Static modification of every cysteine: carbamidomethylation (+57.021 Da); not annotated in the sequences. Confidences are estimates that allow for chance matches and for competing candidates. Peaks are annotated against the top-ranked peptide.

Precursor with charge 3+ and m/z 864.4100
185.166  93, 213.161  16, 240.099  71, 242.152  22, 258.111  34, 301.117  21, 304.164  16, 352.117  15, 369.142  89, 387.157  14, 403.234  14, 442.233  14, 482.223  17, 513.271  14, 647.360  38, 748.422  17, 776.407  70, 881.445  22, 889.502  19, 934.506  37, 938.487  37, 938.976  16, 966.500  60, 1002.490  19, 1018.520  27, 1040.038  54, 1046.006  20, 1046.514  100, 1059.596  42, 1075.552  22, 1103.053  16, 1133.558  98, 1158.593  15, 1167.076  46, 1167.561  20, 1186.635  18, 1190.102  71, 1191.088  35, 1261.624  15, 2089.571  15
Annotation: 304.164 y(2) +ER, 403.234 y(3) +V, 647.360 y(5) +ML, 776.407 y(6) +E, 889.502 y(7) +L, 1018.520 y(8) +E, 1133.558 y(9) +D, 1261.624 y(10) +Q, 1046.514 y(17)++, 1103.053 y(18)++ +L, 1167.561 y(19)++ +E, 258.111 b(2) +EQ, 387.157 b(3) +E, 240.099 b(2)-H2O, 369.142 b(3)-H2O, 482.223 b(4)-H2O
Possible identities: {"EQELSEEDKQ[Deamidated]LQDELEMLVER": "50%", "EQELSEEDKQLQDELEMLVER as its M+1 isotope": "35%"}
Organism: Homo sapiens
Neutral mass: 2590.208 Da

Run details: Source species: Homo sapiens. The digesting enzyme was trypsin. Fragmentation type: HCD.